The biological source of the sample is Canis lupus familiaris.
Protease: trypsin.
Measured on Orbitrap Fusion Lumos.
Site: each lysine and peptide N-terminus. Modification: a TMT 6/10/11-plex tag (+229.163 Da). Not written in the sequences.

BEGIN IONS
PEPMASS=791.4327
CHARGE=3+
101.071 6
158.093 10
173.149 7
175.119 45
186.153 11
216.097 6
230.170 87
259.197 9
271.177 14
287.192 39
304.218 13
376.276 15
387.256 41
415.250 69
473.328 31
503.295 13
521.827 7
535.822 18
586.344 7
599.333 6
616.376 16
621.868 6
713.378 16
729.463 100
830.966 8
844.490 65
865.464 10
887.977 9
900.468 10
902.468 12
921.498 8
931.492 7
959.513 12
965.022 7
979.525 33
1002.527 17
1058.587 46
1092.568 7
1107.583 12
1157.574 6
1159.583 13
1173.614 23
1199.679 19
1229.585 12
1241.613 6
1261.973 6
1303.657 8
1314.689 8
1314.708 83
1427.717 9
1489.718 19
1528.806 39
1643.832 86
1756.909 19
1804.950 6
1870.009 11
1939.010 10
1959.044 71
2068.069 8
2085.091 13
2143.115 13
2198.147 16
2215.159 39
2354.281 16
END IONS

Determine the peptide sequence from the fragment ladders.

The precursor ion (m/z 791.4327, charge 3+) has a neutral mass of 2371.276 Da.

The y ions, taken from the C-terminus, build up from water plus a proton (19.018):
y1 175.119: +156.101 = R
y(n) 503.295: +328.176 = a stretch of undetermined residues
y(n) 616.376: +113.081 = L/I
y(n) 729.463: +113.087 = L/I
y(n) 844.490: +115.027 = D
y(n) 959.513: +115.023 = D
y(n) 1058.587: +99.074 = V
y(n) 1173.614: +115.027 = D
End of the y ladder to MH+: 1198.67 = a stretch of undetermined residues

b ladder, read from the N-terminal end, beginning with a proton (1.007):
b1 287.192: +286.185 = G with the terminal +229.16
b2 415.250: +128.058 = Q
b4 599.333: +184.083 = a gap that fits P + S (order open)
b5 713.378: +114.045 = N
b7 1199.679: +486.301 = a gap that fits E + K(+229.16) (order open)
b8 1314.708: +115.029 = D
b10 1528.806: +214.098 = a gap that fits D + V (order open)
b11 1643.832: +115.026 = D
b12 1756.909: +113.077 = L/I
b13 1870.009: +113.100 = L/I
b15 2085.091: +215.082 = a gap that fits N + T, or Q + S (order open)
The last b ion falls 269.18 short of MH+ minus water, which corresponds to a gap that fits L/I + R (order open)

Joining the ladders at b 2085.091 and y 175.119: 113.08 = L/I

Partial sequence: GQ<gap 184.083>N<gap 486.301>DVDDLL<gap 215.082>LR. L = Leu or Ile.

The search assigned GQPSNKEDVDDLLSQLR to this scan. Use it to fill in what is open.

PS weighs 184.085, for the gap of 184.083.
K(tmt)E weighs 486.300, for the gap of 486.301.
SQ weighs 215.091, for the gap of 215.082.
Its calculated mass is 2371.275 Da, and the precursor gives 2371.276.

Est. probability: 0.99
Ion assignments: 101.071: Imm-Q, 158.093: y1-NH3, 175.119: y1, 216.097: internal SQ, 230.170: cleaved tag, 259.197: a1, 271.177: y2-NH3, 287.192: b1, 387.256: a2, 415.250: b2, 503.295: y4, 535.822: b6++, 599.333: b4, 616.376: y5, 713.378: b5, 729.463: y6, 844.490: y7, 900.468: internal PSNKED, 959.513: y8, 979.525: y15++, 1058.587: y9, 1173.614: y10, 1199.679: b7, 1314.708: b8, 1528.806: b10, 1643.832: b11, 1756.909: b12, 1870.009: b13, 1939.010: b14-H2O, 2068.069: b15-NH3, 2085.091: b15